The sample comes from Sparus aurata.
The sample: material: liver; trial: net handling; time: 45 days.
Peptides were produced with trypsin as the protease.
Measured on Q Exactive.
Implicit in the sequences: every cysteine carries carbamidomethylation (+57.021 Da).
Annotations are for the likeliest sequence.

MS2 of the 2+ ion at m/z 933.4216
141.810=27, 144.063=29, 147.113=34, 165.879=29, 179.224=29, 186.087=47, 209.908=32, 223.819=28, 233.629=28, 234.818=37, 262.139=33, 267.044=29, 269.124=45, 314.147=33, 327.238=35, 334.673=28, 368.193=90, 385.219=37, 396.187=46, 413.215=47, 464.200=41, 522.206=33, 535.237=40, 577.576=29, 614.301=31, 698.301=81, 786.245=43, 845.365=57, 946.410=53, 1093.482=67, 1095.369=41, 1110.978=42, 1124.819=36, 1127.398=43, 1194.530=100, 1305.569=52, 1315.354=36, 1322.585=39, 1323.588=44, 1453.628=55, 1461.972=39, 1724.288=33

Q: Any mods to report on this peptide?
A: None.

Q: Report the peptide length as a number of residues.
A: Peptide length = 17 residues.

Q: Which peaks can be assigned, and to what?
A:
147.11  y1
186.09  internal AN
262.14  y2
314.15  b4
385.22  a5
396.19  b5-NH3
413.22  b5
464.20  y4
535.24  y5
698.30  y6
845.37  y7
946.41  y8
1093.48  y9
1194.53  y10
1305.57  y11-NH3
1322.59  y11
1323.59  y11 isotope
1453.63  y12

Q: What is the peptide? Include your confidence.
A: AGANVMQTFTFYASDDK
Confidence: very strong, 99%

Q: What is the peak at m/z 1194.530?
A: For m/z 1194.530, the assignment is y10: the last 10 residues (TFTFYASDDK), charge 1+.

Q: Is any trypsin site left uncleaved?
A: The peptide contains none.